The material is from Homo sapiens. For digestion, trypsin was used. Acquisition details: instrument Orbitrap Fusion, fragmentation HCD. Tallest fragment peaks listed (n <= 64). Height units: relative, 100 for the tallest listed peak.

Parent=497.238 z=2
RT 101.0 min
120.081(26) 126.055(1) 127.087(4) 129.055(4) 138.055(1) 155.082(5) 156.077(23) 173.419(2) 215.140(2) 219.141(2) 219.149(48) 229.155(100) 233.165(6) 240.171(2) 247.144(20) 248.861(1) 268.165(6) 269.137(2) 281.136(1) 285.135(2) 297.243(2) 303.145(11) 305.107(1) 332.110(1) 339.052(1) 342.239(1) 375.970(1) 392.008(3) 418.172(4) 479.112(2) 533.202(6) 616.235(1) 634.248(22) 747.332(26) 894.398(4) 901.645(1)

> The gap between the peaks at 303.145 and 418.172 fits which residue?
The peaks are 115.027 apart, matching aspartate (D) with residue mass 115.027.

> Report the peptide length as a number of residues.
It has 8 residues.

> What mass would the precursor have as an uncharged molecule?
992.461 Da, found by subtracting 1.00728 from the m/z and multiplying the difference by 2.

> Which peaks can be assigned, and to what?
219.149 is a2; 747.332 is y6; 120.081 is F immonium; 156.077 is y1; 634.248 is y5; 247.144 is b2; 303.145 is y2; 533.202 is y4; 894.398 is y7; 418.172 is y3; 215.140 is internal IT; 285.135 is y2-H2O; 616.235 is y5-H2O; 332.110 is internal TDD

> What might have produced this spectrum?
VFITDDFH - 99%

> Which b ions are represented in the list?
b2.

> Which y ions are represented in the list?
y1, y2, y3, y4, y5, y6 and y7.

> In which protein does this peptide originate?
Endoplasmin (HSP90B1, P14625), residues 416 to 423.